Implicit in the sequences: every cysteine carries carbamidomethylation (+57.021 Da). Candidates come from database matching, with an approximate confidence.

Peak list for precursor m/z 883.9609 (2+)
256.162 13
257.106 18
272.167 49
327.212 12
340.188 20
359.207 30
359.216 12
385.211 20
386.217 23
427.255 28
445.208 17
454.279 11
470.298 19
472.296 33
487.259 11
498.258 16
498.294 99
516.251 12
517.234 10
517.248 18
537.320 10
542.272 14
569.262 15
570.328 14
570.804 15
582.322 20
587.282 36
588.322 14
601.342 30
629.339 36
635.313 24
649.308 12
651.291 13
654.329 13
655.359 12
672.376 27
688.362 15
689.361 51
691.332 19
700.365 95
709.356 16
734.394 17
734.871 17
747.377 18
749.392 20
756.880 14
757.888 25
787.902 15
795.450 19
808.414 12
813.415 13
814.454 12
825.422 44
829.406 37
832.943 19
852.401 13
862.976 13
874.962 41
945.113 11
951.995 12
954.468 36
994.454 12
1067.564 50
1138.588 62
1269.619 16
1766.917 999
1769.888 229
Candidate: AAILEMALEHSELSPR
Estimated confidence: 99%
Modifications: none
Chemical formula: C76H127N21O25S
Calculated monoisotopic mass: 1765.9033 Da
Backbone bonds with an ion: 11 of 15
Neutral mass: 1765.907 Da
Order taken from the database: A1-I3, L4-E5, P15-R16
Annotated peaks:
| m/z | ion |
|---|---|
| 256.16 | b3 |
| 272.17 | y2 |
| 359.21 | y3 |
| 427.26 | internal-AILE |
| 454.28 | y4-H2O |
| 470.30 | a5 |
| 472.30 | y4 |
| 487.26 | internal-ILEM |
| 498.29 | b5 |
| 601.34 | y5 |
| 629.34 | b6 |
| 635.31 | y11²⁺ |
| 672.38 | a7 |
| 688.36 | y6 |
| 691.33 | y12-NH3²⁺ |
| 700.37 | b7 |
| 747.38 | y13-H2O²⁺ |
| 787.90 | b15-H2O²⁺ |
| 795.45 | b8-H2O |
| 825.42 | y7 |
| 874.96 | p-H2O²⁺ |
| 954.47 | y8 |
| 1067.56 | y9 |
| 1138.59 | y10 |
| 1269.62 | y11 |
| 1766.92 | p |

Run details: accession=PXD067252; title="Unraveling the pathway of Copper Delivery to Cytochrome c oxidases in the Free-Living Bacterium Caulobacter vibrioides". Sample: Caulobacter vibrioides NA1000. Sample conditions: strain: NA1000; material: whole cells. Digestion of the proteins employed trypsin. MS/MS acquired on timsTOF Pro.